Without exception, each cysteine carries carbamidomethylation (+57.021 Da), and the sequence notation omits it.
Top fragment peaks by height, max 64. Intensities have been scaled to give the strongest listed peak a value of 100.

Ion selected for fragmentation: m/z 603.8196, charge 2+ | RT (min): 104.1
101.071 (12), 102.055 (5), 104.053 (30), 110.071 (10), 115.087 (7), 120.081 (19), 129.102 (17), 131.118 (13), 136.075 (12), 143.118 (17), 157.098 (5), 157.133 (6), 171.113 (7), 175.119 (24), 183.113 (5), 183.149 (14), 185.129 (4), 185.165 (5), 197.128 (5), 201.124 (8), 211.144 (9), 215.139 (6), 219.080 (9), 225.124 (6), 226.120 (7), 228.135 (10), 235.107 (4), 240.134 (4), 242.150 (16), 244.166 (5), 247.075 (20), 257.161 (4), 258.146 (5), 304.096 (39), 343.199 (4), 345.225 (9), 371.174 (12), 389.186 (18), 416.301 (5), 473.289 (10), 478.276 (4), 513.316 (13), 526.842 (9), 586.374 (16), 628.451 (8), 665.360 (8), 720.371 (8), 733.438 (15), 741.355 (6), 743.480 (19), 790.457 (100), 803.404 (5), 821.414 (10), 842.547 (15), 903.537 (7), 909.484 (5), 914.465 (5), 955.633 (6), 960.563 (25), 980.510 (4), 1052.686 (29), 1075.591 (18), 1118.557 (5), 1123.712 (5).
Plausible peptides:
- MDGIGFLQAVR (0.99)
Elemental formula: C53H87N15O15S
Order not shown by the fragments: F6-Q8, A9-V10
Matched peaks: y7 = 790.457, b3 = 304.096, imm. M = 104.053, y9 = 960.563, y1 = 175.119, b2 = 247.075, imm. F = 120.081, y10 = 1075.591, internal-GI-CO = 143.118, y6 = 733.438, imm. Q = 101.071, internal-GIG = 228.135, y3 = 345.225, a2 = 219.080, y8 = 903.537, internal-GI = 171.113, y2-NH3 = 257.161
Apparently also in the isolation window: IQTPVIHSDAPQAPLVDLVLKR, 4+, precursor 603.35. Ions: b2 = 242.150, b3 = 343.199, y3 = 416.301, y5 = 628.451, y6 = 743.480, y7 = 842.547, y8 = 955.633, y9 = 1052.686

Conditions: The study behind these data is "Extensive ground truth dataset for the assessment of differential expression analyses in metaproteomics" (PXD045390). Digest: trypsin. These are HCD spectra acquired on Orbitrap Exploris 480.